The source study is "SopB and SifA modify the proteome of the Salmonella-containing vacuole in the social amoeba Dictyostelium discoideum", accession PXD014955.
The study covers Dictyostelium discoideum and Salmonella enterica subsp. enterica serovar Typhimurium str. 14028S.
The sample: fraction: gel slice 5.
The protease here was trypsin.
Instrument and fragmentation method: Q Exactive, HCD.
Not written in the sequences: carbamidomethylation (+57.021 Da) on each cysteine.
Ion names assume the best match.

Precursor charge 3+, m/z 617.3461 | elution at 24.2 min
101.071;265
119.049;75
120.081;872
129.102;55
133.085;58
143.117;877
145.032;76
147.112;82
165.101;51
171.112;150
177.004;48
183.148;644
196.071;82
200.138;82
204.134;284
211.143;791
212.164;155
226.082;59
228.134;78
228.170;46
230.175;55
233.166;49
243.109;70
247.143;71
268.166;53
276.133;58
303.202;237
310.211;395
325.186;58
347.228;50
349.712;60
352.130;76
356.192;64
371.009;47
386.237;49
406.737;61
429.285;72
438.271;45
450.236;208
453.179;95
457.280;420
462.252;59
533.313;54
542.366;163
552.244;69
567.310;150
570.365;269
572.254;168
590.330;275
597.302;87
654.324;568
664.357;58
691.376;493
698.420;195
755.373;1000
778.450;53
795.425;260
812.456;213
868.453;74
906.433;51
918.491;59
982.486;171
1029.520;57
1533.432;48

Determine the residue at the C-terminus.
That is lysine (K).

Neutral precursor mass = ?
Neutral mass: 1849.016 Da; formula: (m/z − 1.00728) × 3.

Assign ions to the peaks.
147.112 y1 | 204.134 y2 | 303.202 y3 | 450.236 y4 | 597.302 y5 | 654.324 y6 | 755.373 y7 | 868.453 y8 | 982.486 y9 | 171.112 b2 | 268.166 b3 | 129.102 y1-H2O | 386.237 y4-CH4SO | 590.330 y6-CH4SO | 691.376 y7-CH4SO | 143.117 a2 | 310.211 internal-PLV | 352.130 internal-GFM[Oxidation] | 356.192 internal-LQN | 453.179 internal-TGFM[Oxidation] | 457.280 internal-PLVF | 570.365 internal-PLVFL | 698.420 internal-PLVFLQ | 101.071 imm. Q | 120.081 imm. F

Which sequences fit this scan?
GIPLVFLQNITGFM[Oxidation]VGK (confidence 99%)

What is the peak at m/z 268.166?
Ion: b3. m/z: 268.166. Corresponds to the first 3 residues (GIP), charge 1+.

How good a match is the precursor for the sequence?
That is an error of -0.4 ppm, since the calculated m/z is 617.3463.